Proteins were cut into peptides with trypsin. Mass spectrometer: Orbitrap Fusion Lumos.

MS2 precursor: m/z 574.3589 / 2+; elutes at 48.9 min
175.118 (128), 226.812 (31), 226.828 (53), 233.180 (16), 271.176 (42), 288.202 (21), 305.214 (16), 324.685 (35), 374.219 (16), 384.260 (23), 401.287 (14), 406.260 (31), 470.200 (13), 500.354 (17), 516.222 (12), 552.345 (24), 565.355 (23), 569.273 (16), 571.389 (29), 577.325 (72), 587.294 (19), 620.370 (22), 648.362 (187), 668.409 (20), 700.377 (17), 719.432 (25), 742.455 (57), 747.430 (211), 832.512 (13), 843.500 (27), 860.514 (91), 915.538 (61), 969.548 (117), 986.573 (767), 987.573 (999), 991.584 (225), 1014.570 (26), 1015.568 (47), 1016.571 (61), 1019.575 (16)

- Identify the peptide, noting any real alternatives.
  (tmtpro)-TGNAVILR - very high

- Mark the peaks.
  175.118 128 y1+
226.812 31 unassigned
226.828 53 unassigned
233.180 16 unassigned
271.176 42 y2-NH3+
288.202 21 y2+
305.214 16 intact tag
324.685 35 unassigned
374.219 16 unassigned
384.260 23 y3-NH3+
401.287 14 y3+
406.260 31 b1+
470.200 13 unassigned
500.354 17 y4+
516.222 12 unassigned
552.345 24 unassigned
565.355 23 p-H2O++
569.273 16 unassigned
571.389 29 y5+
577.325 72 b3+
587.294 19 unassigned
620.370 22 a4+
648.362 187 b4+
668.409 20 y6-NH3+
700.377 17 unassigned
719.432 25 a5+
742.455 57 y7+
747.430 211 b5+
832.512 13 unassigned
843.500 27 unassigned
860.514 91 b6+
915.538 61 unassigned
969.548 117 unassigned
986.573 767 unassigned
987.573 999 unassigned
991.584 225 unassigned
1014.570 26 unassigned
1015.568 47 unassigned
1016.571 61 unassigned
1019.575 16 unassigned

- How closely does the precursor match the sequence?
  theoretical_mz=574.3595; error=-1.1 ppm.

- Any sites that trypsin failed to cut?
  There are none.

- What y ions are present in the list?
  y1, y2, y3, y4, y5 and y7.

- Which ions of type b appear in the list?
  b1, b3, b4, b5 and b6.